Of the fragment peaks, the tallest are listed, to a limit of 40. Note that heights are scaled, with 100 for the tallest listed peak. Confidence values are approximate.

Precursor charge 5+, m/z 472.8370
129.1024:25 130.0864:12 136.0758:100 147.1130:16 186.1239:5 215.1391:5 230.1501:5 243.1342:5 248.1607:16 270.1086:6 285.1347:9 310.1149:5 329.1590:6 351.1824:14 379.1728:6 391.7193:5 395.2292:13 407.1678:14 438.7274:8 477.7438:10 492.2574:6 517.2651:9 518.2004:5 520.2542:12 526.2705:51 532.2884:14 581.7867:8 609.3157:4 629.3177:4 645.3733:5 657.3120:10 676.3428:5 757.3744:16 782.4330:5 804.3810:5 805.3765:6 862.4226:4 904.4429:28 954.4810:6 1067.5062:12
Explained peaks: 136.0758 -> imm. Y, 526.2705 -> y(9)++, 904.4429 -> b(8), 129.1024 -> a(2), 248.1607 -> y(2), 147.1130 -> y(1), 757.3744 -> b(7), 407.1678 -> internal PGDH, 532.2884 -> y(4), 351.1824 -> y(9)+++, 395.2292 -> y(3), 520.2542 -> internal PGDHI, 130.0864 -> y(1)-NH3, 1067.5062 -> b(9), 657.3120 -> internal PGDHIH, 477.7438 -> y(8)++, 285.1347 -> internal HF, 517.2651 -> y(9)-H2O++, 270.1086 -> internal PGD, 954.4810 -> y(8), 243.1342 -> internal LE, 645.3733 -> y(5), 215.1391 -> internal LE-CO, 310.1149 -> internal GDH, 391.7193 -> y(6)++, 186.1239 -> internal GK, 230.1501 -> y(2)-H2O, 782.4330 -> y(6)
Best match: VGKLEDDFYLEPGDHIHFTK (0.99)
Formula: C109H158N26O33; Error: +0.1 ppm; Matched intensity: 86%; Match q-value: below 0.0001; Source protein: Pyruvate kinase (pyk, A0AA86ALD1); Measured neutral mass: 2359.149 Da

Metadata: The study covers Sulfurospirillum multivorans and Sulfurospirillum cavolei NBRC 109482. Recorded for this sample: material: cells; extract: crude extract, short SDS gel cleanup. Digest: trypsin. Fragmentation was carried out by HCD, with Orbitrap Fusion as the instrument.